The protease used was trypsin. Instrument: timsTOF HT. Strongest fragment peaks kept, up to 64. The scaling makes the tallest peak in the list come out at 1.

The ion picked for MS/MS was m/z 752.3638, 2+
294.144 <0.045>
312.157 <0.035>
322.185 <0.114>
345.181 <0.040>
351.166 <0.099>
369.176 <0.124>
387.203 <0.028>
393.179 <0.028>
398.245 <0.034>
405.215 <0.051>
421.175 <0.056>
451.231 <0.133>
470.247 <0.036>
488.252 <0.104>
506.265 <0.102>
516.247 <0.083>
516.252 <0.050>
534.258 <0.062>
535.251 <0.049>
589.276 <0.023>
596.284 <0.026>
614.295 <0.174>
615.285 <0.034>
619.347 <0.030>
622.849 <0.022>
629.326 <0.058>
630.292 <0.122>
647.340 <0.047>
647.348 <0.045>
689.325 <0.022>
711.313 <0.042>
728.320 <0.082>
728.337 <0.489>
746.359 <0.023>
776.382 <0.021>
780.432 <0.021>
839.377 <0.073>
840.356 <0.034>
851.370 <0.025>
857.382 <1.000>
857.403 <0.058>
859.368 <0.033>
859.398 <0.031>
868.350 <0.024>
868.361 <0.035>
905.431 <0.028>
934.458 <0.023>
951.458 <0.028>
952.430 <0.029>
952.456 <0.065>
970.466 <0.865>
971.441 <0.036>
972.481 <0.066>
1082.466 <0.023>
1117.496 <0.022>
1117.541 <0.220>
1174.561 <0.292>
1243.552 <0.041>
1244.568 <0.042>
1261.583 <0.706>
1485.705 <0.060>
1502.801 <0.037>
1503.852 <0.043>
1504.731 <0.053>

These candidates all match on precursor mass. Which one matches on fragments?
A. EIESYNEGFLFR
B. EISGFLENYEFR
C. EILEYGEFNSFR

Answer: B

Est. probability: 99%
Identified fragments:
322.19,y2 +FR
451.23,y3 +E
614.30,y4 +Y
728.34,y5 +N
857.38,y6 +E
970.47,y7 +L
1117.54,y8 +F
1174.56,y9 +G
1261.58,y10 +S
534.26,b5
647.34,b6 +L
776.38,b7 +E
596.28,y4-H2O
711.31,y5-NH3
839.38,y6-H2O
840.36,y6-NH3
952.46,y7-H2O
1244.57,y10-NH3
312.16,b3-H2O
369.18,b4-H2O
516.25,b5-H2O
629.33,b6-H2O
506.27,a5
619.35,a6
405.22,int. ISGF